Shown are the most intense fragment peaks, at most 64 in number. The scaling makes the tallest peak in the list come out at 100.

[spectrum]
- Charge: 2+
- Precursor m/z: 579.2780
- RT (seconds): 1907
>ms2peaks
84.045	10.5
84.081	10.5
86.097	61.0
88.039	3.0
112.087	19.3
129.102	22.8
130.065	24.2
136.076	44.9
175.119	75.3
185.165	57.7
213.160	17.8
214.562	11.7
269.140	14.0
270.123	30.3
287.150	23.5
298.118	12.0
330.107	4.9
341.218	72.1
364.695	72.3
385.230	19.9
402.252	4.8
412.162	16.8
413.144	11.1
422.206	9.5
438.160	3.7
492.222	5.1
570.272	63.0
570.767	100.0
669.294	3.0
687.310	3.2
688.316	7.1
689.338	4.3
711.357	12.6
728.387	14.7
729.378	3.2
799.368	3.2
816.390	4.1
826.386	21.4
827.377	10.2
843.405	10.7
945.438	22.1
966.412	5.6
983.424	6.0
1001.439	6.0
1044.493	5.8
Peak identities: 84.05 [imm(Q-NH3)], 88.04 [imm(D)], 112.09 [imm(R-NH3)], 136.08 [imm(Y)], 175.12 [y1], 287.15 [a2], 298.12 [b2-NH3], 364.70 [y5(2+)], 385.23 [y3-NH3], 402.25 [y3], 412.16 [b3-H2O], 413.14 [b3-NH3], 422.21 [y6(2+)], 492.22 [b7(2+)], 570.27 [precursor-H2O(2+)], 570.77 [precursor-NH3(2+)], 711.36 [y5-NH3], 728.39 [y5], 826.39 [y6-NH3], 843.41 [y6], 966.41 [b7-NH3], 983.42 [b7]
ID: QWDYYARR
Probability: 0.90
Formula: C53H72N16O14 | Bond coverage: 4 of 7 | Neutral mass: 1156.541 Da | Order taken from the database: Q1-W2, A6-R7

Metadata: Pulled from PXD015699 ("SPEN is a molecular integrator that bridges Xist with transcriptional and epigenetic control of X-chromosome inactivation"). Source organism: Mus musculus. The sample: material: nuclear extract; extract: GFP-trap immunoprecipitate. The protease used was trypsin. Recorded with HCD fragmentation (instrument: Q Exactive HF-X).